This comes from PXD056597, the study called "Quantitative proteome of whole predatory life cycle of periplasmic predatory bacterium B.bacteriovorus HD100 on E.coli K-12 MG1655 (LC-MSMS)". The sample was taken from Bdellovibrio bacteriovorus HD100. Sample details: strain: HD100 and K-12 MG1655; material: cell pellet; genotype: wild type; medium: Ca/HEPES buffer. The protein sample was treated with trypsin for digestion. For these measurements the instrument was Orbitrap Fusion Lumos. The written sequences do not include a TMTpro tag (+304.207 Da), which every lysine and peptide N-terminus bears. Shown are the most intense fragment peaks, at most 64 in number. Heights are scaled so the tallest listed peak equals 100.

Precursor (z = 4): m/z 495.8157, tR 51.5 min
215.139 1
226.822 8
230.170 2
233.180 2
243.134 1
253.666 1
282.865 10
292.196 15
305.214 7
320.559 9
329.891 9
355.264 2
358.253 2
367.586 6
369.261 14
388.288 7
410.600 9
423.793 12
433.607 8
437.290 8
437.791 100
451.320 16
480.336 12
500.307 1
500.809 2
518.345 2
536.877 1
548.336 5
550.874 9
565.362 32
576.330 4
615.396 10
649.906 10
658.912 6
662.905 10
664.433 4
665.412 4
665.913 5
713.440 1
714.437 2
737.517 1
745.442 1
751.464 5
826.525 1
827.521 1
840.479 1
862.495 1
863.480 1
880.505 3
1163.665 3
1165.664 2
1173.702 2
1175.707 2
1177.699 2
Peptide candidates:
- KHILESVNK, 99%
Elemental formula: C71[13C]21H157N17[15N]6O23
Matched intensity: 67%
Species: Bdellovibrio bacteriovorus
Peaks accounted for:
- 215.139: internal LE-CO
- 243.134: internal LE
- 292.196: b2+++
- 305.214: whole tag
- 329.891: b3+++
- 367.586: b4+++
- 369.261: b1++
- 410.600: b5+++
- 437.791: b2++
- 451.320: y1+
- 548.336: y2-NH3+
- 550.874: b4++
- 565.362: y2+
- 615.396: b5++
- 649.906: b6-H2O++
- 658.912: b6++
- 664.433: y3+
- 737.517: b1+
- 751.464: y4+
- 862.495: y5-H2O+
- 863.480: y5-NH3+
- 880.505: y5+